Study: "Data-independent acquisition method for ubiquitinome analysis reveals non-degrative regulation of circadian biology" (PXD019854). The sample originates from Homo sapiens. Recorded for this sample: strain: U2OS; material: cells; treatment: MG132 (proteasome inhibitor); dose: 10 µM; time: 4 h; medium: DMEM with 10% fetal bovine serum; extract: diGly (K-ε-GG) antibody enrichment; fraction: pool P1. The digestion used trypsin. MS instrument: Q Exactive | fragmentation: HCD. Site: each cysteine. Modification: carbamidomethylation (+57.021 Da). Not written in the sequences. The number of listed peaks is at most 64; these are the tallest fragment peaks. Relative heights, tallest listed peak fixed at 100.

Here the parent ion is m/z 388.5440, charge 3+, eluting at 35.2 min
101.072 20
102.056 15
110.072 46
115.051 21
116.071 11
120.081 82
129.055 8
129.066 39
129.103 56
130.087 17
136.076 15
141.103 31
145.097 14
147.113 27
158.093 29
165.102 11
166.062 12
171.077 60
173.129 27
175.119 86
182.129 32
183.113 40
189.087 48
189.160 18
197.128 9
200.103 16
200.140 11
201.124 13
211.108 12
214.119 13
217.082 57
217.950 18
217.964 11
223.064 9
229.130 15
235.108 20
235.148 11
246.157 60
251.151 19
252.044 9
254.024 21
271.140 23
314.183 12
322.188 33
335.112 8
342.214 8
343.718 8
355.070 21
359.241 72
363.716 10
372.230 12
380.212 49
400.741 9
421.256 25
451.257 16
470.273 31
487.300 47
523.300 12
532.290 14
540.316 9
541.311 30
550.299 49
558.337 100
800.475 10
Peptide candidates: {"TDFK[+114.0429]AQLAR": "firm, 99%"}
Mods: a diglycine remnant of ubiquitin on K4
Calculated mass: 1162.6095 Da
Mass error: +0.6 ppm
From protein: Ribonuclease P protein subunit p20 (POP7, O75817)
Precursor neutral mass: 1162.610 Da
Order not fixed by the main ion series: T1-D2
Fragment ions: {"y1+": 175.119, "y2+": 246.157, "y3+": 359.241, "y4+": 487.300, "y5+": 558.337, "y6+": 800.475, "y6++": 400.741, "b2+": 217.082, "y1-NH3+": 158.093, "y2-NH3+": 229.130, "y3-NH3+": 342.214, "y4-NH3+": 470.273, "y5-NH3+": 541.311, "a2+": 189.087, "internal-AQ": 200.103, "internal-K[+114.0429]A": 314.183, "immonium Q": 101.072, "immonium F": 120.081}